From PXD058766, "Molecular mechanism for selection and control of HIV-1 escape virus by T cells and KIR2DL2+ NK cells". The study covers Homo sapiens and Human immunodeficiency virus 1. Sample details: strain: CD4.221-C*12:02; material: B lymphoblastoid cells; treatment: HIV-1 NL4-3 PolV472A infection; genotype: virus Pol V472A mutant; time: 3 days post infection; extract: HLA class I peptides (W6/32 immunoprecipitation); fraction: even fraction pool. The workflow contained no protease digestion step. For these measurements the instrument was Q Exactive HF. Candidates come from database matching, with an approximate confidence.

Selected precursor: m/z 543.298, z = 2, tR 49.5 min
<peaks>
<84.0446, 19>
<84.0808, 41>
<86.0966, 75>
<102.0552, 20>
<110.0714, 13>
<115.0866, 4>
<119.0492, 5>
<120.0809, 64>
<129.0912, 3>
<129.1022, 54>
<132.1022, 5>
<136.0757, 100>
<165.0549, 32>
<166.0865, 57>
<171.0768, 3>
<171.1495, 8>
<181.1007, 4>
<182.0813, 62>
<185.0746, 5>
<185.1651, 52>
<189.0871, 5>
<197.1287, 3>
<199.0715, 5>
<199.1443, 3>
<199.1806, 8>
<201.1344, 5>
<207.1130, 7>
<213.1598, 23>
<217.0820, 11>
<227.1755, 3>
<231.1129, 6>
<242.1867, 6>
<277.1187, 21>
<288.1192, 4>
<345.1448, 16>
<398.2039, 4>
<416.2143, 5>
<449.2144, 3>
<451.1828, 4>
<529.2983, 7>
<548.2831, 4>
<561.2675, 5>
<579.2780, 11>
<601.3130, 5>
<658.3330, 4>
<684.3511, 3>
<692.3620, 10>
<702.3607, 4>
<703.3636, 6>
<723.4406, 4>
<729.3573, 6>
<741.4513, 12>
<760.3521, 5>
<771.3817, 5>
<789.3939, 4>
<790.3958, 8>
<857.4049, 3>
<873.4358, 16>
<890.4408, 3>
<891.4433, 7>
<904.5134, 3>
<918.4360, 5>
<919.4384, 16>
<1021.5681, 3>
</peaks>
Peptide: VIIKGTEYY
Match confidence: high, 99%
Modifications: none
Theoretical neutral mass: 1084.5805 Da
Share of listed intensity explained: 50%
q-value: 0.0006
Source protein: Activating signal cointegrator 1 complex subunit 3 (ASCC3, Q8N3C0)
Position in protein: 1660-1668
Species: Homo sapiens
Stretches of unproven order: V1-I2, K4-E7
Assignments: 84.0446 immonium E-H2O, 84.0808 immonium K-NH3, 86.0966 immonium L/I, 102.0552 immonium E, 136.0757 immonium Y, 182.0813 y1, 185.1651 a2, 213.1598 b2, 288.1192 GTE internal, 345.1448 y2, 416.2143 KGTE internal, 451.1828 GTEY internal, 723.4406 b7-H2O, 741.4513 b7, 760.3521 y6, 873.4358 y7, 904.5134 b8